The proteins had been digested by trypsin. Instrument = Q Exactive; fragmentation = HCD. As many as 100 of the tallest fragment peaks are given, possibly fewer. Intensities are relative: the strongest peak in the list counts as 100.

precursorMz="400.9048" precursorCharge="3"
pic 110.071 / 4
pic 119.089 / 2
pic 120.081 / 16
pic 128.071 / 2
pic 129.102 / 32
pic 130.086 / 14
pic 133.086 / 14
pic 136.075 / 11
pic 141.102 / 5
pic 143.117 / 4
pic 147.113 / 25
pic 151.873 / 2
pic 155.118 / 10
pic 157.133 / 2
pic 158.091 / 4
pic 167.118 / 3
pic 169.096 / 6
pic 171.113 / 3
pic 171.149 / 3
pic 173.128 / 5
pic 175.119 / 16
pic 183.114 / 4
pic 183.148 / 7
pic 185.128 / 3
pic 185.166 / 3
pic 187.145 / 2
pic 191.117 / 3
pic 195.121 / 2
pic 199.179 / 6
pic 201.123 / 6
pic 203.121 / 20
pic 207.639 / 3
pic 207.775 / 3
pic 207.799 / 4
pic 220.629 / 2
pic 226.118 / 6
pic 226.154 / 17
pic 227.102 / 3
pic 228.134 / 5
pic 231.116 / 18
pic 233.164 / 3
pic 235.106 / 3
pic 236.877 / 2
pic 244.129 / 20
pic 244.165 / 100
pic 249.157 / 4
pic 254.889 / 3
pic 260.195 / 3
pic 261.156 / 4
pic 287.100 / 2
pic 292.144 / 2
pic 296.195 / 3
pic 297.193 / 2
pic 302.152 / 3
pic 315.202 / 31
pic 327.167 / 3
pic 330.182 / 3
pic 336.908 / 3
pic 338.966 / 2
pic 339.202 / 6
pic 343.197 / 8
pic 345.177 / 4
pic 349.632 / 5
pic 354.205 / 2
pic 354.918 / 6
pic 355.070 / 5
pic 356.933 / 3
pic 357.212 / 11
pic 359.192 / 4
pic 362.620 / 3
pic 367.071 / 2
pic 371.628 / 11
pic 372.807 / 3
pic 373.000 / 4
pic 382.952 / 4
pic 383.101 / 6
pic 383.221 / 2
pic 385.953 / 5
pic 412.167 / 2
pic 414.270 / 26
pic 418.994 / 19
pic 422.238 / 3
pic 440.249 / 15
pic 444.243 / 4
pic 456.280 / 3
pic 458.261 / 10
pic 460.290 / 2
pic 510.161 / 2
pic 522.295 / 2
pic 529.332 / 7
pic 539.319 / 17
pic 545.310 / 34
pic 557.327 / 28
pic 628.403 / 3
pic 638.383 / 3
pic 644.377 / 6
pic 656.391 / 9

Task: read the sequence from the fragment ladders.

Precursor m/z 400.9048 at 3+ works out to 1199.693 Da neutral mass.

y series read C-terminus first; origin at water plus a proton (19.018):
y1 147.113: +128.095 = K
y2 244.165: +97.052 = P
y3 315.202: +71.037 = A
y4 414.270: +99.068 = V
y5 545.310: +131.040 = M
y6 644.377: +99.067 = V
Mass difference, last y ion to MH+: 556.32 = a gap that this step does not resolve

With a proton (1.007) as the starting point, the b ladder from the N-terminus reads:
b2 244.129: +243.122 = a gap, perhaps D + K, or R + S
b3 357.212: +113.083 = L/I
b4 458.261: +101.049 = T
b5 557.327: +99.066 = V
b6 656.391: +99.064 = V

Result: [243.122]LTVVMVAPK, incomplete where a mass is shown. I and L are not distinguished.

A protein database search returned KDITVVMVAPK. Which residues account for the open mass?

KD accounts for the 243.122 gap (calc. 243.122).
Calculated mass 1199.695 Da; observed 1199.693 Da.

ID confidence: secure
Annotation: y1-H2O = 129.102, y1-NH3 = 130.086, int(AP-CO) = 141.102, int(VA-CO) = 143.117, y1 = 147.113, int(AP) = 169.096, int(VA) = 171.113, int(TV-CO) = 173.128, int(TV-H2O) = 183.114, int(TV) = 201.123, int(VM-CO) = 203.121, y4++ = 207.639, b4-H2O++ = 220.629, b2-H2O = 226.118, y2-H2O = 226.154, b2-NH3 = 227.102, int(VM) = 231.116, b2 = 244.129, y2 = 244.165, y3-H2O = 297.193, int(MVA) = 302.152, y3 = 315.202, int(VVM) = 330.182, b3-H2O = 339.202, b3 = 357.212, y4 = 414.270, b4-H2O = 440.249, b4 = 458.261, a5 = 529.332, b5-H2O = 539.319, y5 = 545.310, b5 = 557.327, a6 = 628.403, b6-H2O = 638.383, y6 = 644.377, b6 = 656.391